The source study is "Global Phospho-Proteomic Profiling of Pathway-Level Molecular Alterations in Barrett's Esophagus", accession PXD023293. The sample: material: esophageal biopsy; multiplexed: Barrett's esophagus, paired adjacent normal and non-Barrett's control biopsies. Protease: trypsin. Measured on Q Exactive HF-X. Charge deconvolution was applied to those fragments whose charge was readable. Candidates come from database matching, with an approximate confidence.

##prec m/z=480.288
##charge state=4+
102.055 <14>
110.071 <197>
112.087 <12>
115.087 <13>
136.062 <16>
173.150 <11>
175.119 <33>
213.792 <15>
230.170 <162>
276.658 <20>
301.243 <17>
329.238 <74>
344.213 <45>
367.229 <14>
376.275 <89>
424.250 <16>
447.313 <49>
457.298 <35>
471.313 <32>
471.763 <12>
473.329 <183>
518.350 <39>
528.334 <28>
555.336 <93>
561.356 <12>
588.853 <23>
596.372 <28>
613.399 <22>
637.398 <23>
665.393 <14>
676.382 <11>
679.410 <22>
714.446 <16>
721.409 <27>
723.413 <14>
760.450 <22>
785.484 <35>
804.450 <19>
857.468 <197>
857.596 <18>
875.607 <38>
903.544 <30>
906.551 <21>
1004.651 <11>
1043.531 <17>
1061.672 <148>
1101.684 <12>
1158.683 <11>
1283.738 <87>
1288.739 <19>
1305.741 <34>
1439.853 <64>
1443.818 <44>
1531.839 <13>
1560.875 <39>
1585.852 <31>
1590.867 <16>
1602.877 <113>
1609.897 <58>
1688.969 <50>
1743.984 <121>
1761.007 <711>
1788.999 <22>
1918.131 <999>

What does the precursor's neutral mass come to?
A neutral mass of 1917.123 Da follows from (m/z − 1.00728) × 4.

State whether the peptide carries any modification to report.
Yes. Modification list: a TMT 6/10/11-plex tag on the N-terminus, a TMT 6/10/11-plex tag on K8 and a TMT 6/10/11-plex tag on K11.

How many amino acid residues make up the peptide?
The peptide is 11 residues long.

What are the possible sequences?
(+229.16)-NLREDGEK(+229.16)AAK(+229.16) (confidence 0.99)

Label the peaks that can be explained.
immonium E (102.055); immonium R-NH3 (112.087); tag ion (230.170); b1 (344.213); y1 (376.275); y2 (447.313); b2 (457.298); y3 (518.350); y7 2+ (588.853); b3-NH3 (596.372); b3 (613.399); b5 (857.468); y4-H2O (857.596); y4 (875.607); y5 (1004.651); b7 (1043.531); y6 (1061.672); y7-H2O (1158.683); y8 (1305.741); precursor (1918.131)

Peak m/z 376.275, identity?
m/z 376.275 is assigned as y1, that is, the last residue (K), charge 1+.